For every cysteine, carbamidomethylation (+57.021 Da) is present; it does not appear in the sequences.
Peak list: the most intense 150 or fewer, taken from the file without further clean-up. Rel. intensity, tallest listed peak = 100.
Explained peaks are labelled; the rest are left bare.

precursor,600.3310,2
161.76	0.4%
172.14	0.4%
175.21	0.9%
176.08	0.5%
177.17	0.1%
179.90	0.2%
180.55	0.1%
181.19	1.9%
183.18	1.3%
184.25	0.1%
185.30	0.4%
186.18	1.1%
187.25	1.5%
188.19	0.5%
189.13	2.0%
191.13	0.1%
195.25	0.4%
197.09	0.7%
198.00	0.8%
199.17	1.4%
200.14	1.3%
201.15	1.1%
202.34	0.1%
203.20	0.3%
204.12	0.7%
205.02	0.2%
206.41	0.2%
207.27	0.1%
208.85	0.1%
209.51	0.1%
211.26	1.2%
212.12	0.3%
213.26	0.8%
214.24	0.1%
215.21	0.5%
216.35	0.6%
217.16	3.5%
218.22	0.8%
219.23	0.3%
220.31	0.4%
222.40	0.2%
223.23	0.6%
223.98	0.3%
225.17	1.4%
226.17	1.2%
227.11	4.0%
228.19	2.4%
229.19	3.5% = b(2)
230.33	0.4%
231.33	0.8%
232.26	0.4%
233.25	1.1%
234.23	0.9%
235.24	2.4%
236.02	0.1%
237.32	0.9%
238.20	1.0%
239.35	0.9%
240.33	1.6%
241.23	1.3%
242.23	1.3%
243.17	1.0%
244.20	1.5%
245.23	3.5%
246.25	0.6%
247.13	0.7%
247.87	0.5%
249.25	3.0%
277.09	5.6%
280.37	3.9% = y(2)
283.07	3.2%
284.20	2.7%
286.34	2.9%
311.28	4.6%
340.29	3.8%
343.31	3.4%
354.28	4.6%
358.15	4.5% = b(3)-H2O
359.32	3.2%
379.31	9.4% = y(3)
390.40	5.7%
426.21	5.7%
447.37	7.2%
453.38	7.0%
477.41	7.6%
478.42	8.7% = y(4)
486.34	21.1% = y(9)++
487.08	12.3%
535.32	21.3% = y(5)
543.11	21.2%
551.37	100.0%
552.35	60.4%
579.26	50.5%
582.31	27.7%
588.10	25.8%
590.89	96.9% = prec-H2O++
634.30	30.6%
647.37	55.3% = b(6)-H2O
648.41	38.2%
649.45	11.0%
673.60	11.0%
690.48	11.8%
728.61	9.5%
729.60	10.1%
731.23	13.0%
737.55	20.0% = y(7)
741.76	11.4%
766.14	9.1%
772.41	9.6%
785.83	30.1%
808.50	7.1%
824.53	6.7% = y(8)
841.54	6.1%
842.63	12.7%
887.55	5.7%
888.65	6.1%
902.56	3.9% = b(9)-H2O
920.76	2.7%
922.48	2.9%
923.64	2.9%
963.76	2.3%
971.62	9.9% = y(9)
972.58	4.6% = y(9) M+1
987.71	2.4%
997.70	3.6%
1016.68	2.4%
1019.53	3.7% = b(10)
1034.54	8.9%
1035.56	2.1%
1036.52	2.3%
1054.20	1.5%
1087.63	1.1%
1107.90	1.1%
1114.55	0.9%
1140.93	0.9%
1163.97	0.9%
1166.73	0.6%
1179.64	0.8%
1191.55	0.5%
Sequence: EVFSMAGVVVR(+6) (prob. 99%)
Mass error: -0.1 ppm
Explained intensity: 28%
Bonds covered: 8 of 10
Source protein: Heterogeneous nuclear ribonucleoprotein M (HNRNPM, P52272)
Residues: 222-232
Precursor neutral mass: 1198.647 Da
Order not fixed by the main ion series: E1-V2, M5-A6

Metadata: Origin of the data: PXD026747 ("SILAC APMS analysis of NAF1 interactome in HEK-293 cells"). Sample species: Homo sapiens. Recorded for this sample: strain: Flp-In T-REx 293; material: cells; time: 3 h induction. The proteins were cleaved with trypsin. Instrument used: LTQ Orbitrap Elite. The fragment scans are low resolution (about ±0.5 m/z).